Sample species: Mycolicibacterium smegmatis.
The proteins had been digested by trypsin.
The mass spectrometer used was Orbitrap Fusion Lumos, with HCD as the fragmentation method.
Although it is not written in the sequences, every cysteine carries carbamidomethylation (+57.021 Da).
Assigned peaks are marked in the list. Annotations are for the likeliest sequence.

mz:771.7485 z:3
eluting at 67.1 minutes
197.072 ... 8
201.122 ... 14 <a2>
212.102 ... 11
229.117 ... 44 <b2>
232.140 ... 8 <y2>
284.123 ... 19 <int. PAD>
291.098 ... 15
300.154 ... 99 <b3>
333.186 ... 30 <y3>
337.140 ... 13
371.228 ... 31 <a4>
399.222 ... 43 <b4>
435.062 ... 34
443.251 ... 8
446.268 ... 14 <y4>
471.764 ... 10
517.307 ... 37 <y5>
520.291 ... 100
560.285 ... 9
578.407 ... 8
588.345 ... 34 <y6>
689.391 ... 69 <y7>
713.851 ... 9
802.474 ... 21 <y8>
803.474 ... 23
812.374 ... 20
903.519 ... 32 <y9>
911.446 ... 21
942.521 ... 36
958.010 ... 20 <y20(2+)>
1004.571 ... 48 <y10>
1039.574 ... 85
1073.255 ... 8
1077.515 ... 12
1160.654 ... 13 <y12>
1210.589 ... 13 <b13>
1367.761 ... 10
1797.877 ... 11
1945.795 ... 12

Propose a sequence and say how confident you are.
VEAVPADLGTAEGVTTLTAAITGR
How sure: secure